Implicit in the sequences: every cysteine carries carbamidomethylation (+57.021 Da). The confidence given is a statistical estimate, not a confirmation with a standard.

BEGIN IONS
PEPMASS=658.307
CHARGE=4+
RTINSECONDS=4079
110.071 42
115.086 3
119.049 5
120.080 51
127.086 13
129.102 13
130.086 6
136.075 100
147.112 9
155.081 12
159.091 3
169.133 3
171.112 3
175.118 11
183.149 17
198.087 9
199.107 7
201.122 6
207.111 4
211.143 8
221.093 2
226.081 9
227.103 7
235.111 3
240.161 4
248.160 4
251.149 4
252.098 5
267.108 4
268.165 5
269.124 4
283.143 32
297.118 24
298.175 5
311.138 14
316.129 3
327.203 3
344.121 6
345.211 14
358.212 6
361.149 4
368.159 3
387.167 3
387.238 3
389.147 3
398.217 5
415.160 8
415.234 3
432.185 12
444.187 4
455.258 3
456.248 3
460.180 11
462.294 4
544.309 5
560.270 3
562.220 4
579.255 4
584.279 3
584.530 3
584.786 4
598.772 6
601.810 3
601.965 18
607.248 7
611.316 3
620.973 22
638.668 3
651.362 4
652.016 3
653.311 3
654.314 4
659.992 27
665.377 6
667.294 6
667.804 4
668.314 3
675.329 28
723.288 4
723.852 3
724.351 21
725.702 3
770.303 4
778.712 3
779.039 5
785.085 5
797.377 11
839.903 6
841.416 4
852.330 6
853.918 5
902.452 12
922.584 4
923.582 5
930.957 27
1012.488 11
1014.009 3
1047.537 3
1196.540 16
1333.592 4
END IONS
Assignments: 136.075 (immonium Y) | 120.080 (immonium F) | 110.071 (immonium H) | 283.143 (internal-YF-CO) | 675.329 (y17+++) | 930.957 (y16++) | 297.118 (b4+) | 620.973 (y16+++) | 724.351 (y18+++) | 601.965 (y15+++) | 183.149 (internal-PI-CO) | 1196.540 (y10+) | 345.211 (y3+) | 311.138 (internal-YF) | 129.102 (y1-H2O+) | 127.086 (internal-GP-CO) | 432.185 (a5+) | 902.452 (y15++) | 155.081 (internal-GP) | 460.180 (b5+) | 797.377 (y13++) | 1012.488 (y17++) | 147.112 (y1+) | 226.081 (b3+) | 198.087 (a3+) | 211.143 (internal-PI) | 227.103 (internal-PE) | 607.248 (b6+) | 199.107 (internal-PT) | 598.772 (y10++) | 130.086 (y1-NH3+) | 667.294 (y11++) | 358.212 (internal-PIF) | 268.165 (internal-GPI) | 779.039 (y19+++ M+1) | 398.217 (internal-FIH) | 853.918 (y14++) | 269.124 (a4+) | 770.303 (b7+) | 251.149 (internal-IH) | 248.160 (y2+) | 579.255 (a6+) | 1333.592 (y11+) | 723.288 (internal-PEETEH) | 267.108 (internal-EH) | 456.248 (y4-H2O+) | 611.316 (y5+) | 778.712 (y19+++) | 368.159 (internal-FYG) | 171.112 (internal-PT-CO) | 415.234 (internal-GPIF) | 327.203 (y3-H2O+) | 723.852 (y12++) | 221.093 (internal-YG)
Call: D[Dehydrated]GAAYFYGPIFIHPEETEHEPTK
Certainty: 85%
Modifications: dehydration on D1 | Chemical formula: C123H168N28O37 | Monoisotopic mass: 2629.2125 Da | Matched intensity: 76% | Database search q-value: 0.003 | Protein's organism: Homo sapiens | Precursor neutral mass: 2629.199 Da | Order not fixed by the main ion series: D1-A3, P14-E18, H19-E20

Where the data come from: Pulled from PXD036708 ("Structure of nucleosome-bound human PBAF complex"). Sample: Homo sapiens. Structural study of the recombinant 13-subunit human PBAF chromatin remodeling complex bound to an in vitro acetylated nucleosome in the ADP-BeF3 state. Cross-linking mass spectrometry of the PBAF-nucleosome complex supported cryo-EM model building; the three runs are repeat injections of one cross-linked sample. The sample: strain: Expi293F; material: purified recombinant PBAF complex bound to acetylated nucleosome; treatment: DSS cross-linking with ADP-BeF3. Protease for the digest: trypsin. Instrument: Q Exactive (fragmentation by HCD).